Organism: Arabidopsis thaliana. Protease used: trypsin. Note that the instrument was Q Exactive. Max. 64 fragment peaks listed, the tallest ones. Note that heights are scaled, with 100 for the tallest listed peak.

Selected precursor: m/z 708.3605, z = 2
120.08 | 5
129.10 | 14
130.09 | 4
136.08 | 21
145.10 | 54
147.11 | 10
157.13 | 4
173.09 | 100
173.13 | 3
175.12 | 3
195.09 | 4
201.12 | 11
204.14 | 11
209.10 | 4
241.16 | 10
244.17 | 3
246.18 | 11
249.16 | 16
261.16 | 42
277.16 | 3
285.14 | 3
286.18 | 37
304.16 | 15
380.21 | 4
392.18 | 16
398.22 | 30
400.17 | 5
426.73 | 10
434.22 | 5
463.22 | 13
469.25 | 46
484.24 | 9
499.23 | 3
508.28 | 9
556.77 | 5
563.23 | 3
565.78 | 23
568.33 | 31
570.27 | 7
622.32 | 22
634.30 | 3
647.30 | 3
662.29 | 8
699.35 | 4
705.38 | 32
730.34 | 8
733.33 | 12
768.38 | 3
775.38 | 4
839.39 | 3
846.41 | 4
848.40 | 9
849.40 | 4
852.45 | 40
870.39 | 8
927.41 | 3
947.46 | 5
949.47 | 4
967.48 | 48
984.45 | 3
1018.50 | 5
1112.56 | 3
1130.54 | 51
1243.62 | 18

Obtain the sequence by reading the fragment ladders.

Precursor (2+) at m/z 708.3605: neutral mass 1414.706 Da.

y series, reading in from the C-terminus, initial value water plus a proton (19.018):
y1 147.11: +128.09 = K
y2 204.14: +57.03 = G
y3 261.16: +57.02 = G
y4 398.22: +137.06 = H
y5 469.25: +71.03 = A
y6 568.33: +99.08 = V
y7 705.38: +137.05 = H
y8 852.45: +147.07 = F
y9 967.48: +115.03 = D
y10 1130.54: +163.06 = Y
y11 1243.62: +113.08 = L/I
Step from the last y ion to MH+: 172.09 = a mass that would fit A + T

Take a proton (1.007) as the start and read the b series from the N-terminus:
b2 173.09: +172.08 = a mass that would fit A + T
b3 286.18: +113.09 = L/I
b 848.40: +562.22 = an unresolved gap
b 947.46: +99.06 = V
b 1018.50: +71.04 = A

Putting the steps together: {172.08}LYDFHVAHGGK. This is not a full sequence. L stands for leucine or isoleucine, which have the same mass.

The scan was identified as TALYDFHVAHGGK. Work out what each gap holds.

172.08 Da is TA, whose residues add up to 172.085.
Peptide mass: 1414.699 Da (calculated).

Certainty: 99%
Ions assigned:
m/z 173.09: b2
m/z 145.10: a2
m/z 1130.54: y10
m/z 967.48: y9
m/z 469.25: y5
m/z 261.16: y3
m/z 852.45: y8
m/z 286.18: b3
m/z 705.38: y7
m/z 568.33: y6
m/z 398.22: y4
m/z 565.78: y10++
m/z 622.32: y11++
m/z 136.08: imm(Y)
m/z 1243.62: y11
m/z 392.18: internal-LYD
m/z 249.16: internal-LY-CO
m/z 129.10: y1-H2O
m/z 463.22: internal-ALYD
m/z 204.14: y2
m/z 147.11: y1
m/z 426.73: y8++
m/z 484.24: y9++
m/z 848.40: b7
m/z 1018.50: b9
m/z 947.46: b8
m/z 400.17: internal-DFH
m/z 556.77: y10-H2O++
m/z 120.08: imm(F)
m/z 130.09: y1-NH3
m/z 380.21: y4-H2O
m/z 195.09: internal-HG
m/z 699.35: parent-H2O++
m/z 209.10: internal-AH
m/z 949.47: y9-H2O
m/z 285.14: internal-FH
m/z 563.23: internal-YDFH
m/z 499.23: internal-DFHV
m/z 277.16: internal-LY